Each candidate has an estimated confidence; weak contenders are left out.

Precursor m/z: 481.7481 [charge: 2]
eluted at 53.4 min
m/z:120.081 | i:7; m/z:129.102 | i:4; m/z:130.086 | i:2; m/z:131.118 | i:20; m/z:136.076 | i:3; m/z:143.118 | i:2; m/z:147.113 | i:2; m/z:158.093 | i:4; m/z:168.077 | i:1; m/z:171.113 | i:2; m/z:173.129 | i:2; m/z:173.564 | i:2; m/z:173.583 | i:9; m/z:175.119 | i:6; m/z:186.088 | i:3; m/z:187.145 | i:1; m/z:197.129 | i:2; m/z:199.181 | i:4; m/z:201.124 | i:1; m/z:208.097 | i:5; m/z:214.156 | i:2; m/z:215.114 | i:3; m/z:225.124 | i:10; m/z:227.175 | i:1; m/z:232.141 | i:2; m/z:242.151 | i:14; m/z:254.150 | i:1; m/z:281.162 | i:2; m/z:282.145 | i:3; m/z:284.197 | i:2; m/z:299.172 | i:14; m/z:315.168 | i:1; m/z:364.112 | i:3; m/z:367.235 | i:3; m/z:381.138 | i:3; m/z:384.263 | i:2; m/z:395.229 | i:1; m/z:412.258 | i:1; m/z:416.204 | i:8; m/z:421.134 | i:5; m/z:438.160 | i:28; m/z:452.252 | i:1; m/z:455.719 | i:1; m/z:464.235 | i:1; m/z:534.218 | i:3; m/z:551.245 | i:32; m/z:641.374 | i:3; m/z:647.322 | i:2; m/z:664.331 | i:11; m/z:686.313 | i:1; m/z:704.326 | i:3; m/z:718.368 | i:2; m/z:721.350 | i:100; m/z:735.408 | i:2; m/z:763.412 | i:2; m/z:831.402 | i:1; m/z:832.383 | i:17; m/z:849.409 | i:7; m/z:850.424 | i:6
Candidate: LQGLLGC(+45.99)GR (prob. 0.99)
Elemental formula: C39H71N13O11S2
Monoisotopic mass: 961.4837 Da
Mass error: -2.2 ppm
Share of listed intensity explained: 75%
Bonds covered: 8 of 8
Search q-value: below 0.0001
Order not shown by the fragments: none
Interpreted peaks:
ion	m/z
y7	721.35
y5	551.25
y4	438.16
y8-NH3	832.38
b2	242.15
b3	299.17
y6	664.33
b2-NH3	225.12
y8	849.41
y1	175.12
y4-NH3	421.13
internal-LL-CO	199.18
y1-NH3	158.09
y5-NH3	534.22
y2-NH3	215.11
y7-NH3	704.33
b3-NH3	282.15
y3-NH3	364.11
internal-QG	186.09
y3	381.14
a4	384.26
y2	232.14
a2	214.16
b3-H2O	281.16
internal-GLL	284.20
internal-GL	171.11
internal-GL-CO	143.12
internal-LL	227.18
b4	412.26
b4-NH3	395.23

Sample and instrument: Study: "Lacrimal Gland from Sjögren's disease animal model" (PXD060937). Sample species: Mus musculus. Sample details: material: lacrimal gland; strain: BALB/c; health: healthy control; time: 38 weeks of age; extract: urea lysate, S-Trap tryptic digest. Digested with trypsin. For these measurements the instrument was Orbitrap Fusion ETD and fragmentation was done by HCD.